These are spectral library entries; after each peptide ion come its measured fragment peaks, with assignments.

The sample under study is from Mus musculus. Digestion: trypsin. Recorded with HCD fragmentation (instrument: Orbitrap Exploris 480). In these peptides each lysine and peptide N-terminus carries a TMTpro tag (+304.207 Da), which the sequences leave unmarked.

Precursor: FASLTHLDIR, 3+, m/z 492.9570
120.081,194 imm F
123.117,53
136.076,122
156.114,33
158.093,60 y1-NH3
159.092,38
166.062,35
173.129,35 SL-CO internal
175.120,320 y1
183.150,97
201.124,36 SL internal
202.108,82
211.145,56
223.157,62 HL-CO internal
230.171,60
239.115,88 TH internal
251.152,89 HL internal
271.178,74 y2-NH3
288.205,1000 y2
305.216,186 whole tag
325.188,48
327.192,106 y5²⁺
348.168,36
352.199,33 LTH internal
366.179,107 HLD internal
388.289,68
392.248,37
403.233,86 y3
406.265,42
418.301,59
422.243,52
424.290,49 a1
433.274,40
436.241,58
451.322,194
452.285,174 b1
467.227,43 THLD internal
478.788,54
505.333,35
516.317,196 y4
523.323,268 b2
533.328,32
548.376,50
564.407,69
582.360,68 a3
592.344,158 b3-H2O
610.355,448 b3
629.860,41
639.348,33
653.376,207 y5
678.450,106
690.374,43
695.445,38 a4
705.430,36 b4-H2O
723.440,150 b4
754.425,140 y6
791.534,66
806.479,79 b5-H2O
824.488,131 b5
830.523,43
867.509,32 y7
888.590,34
954.542,58 y8
1025.579,85 y9
Match confidence: 0.99

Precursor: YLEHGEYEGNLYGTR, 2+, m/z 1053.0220
136.077,93 imm Y
158.094,104 y1-NH3
175.120,359 y1
212.394,65
230.172,219
305.217,202 whole tag
324.133,70 EHG internal
333.191,148 y3
351.577,69
376.254,71
399.829,71
432.716,63
440.285,308 a1
468.282,695 b1
496.255,128 y4
517.271,263
541.342,63
553.373,107 a2
581.367,417 b2
596.371,71
609.340,85 y5
616.240,82
663.323,69 b8²⁺
682.415,74 a3
691.837,83 b9²⁺
698.325,64 y12²⁺
704.395,72
706.359,102 y6-NH3
710.409,578 b3
748.858,227 b10²⁺
780.405,678 y7
805.398,81 b11²⁺
819.474,265 a4
847.470,272 b4
909.450,132 y8
1022.513,75
1033.536,134 b6
1044.076,129
1072.512,404 y9
1196.595,77 b7
1201.561,125 y10
1258.578,745 y11
1395.640,1000 y12
1401.747,70
1412.668,75
1506.669,88 y13-H2O
1524.682,327 y13
1637.765,286 y14
1638.772,321 y14 isotope
1658.862,81
1729.901,95
1802.830,74
1812.984,81
1876.867,101
1927.886,202
1930.886,90
1932.870,94
1933.018,124
1933.896,135
1943.906,529
1947.898,380
1948.902,553
1950.047,340
1951.036,532
Match confidence: 0.99